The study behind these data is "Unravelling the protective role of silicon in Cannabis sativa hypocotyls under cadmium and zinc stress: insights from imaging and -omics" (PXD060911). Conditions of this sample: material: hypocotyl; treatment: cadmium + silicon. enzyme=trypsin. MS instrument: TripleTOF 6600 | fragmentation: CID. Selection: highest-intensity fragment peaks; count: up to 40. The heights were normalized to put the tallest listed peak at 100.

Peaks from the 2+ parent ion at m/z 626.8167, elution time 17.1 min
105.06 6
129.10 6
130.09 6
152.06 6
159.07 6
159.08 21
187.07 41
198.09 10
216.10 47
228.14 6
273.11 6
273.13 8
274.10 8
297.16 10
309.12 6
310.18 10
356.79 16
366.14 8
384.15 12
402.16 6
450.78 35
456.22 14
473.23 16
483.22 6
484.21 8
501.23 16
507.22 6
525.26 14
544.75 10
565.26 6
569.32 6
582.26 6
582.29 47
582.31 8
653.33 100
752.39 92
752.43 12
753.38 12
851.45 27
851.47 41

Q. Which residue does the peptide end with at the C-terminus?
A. K, that is, lysine.

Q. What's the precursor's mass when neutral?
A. 1251.619 Da, from (m/z − 1.00728) × 2.

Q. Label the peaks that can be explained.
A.
- 130.09: y(1)-NH3
- 159.08: a(2)
- 187.07: b(2)
- 216.10: int. SQ
- 310.18: y(2)
- 384.15: b(4)-H2O
- 402.16: b(4)
- 483.22: b(5)-H2O
- 484.21: b(5)-NH3
- 501.23: b(5)
- 525.26: y(4)
- 565.26: y(5)-NH3
- 582.29: y(5)
- 653.33: y(6)
- 752.39: y(7)
- 851.47: y(8)

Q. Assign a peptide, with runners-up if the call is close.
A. {"GESQVVAGTNYK": "99%"}

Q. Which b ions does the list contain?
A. b2, b4 and b5.

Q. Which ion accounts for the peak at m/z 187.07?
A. Ion b(2) is the peak at m/z 187.07: the first 2 residues (GE), charge 1+.

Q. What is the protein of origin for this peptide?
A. inositol-phosphate phosphatase (G4B88_010598, A0A7J6G8E2), residues 635 to 646; the same sequence is also encoded elsewhere (other genes: 2).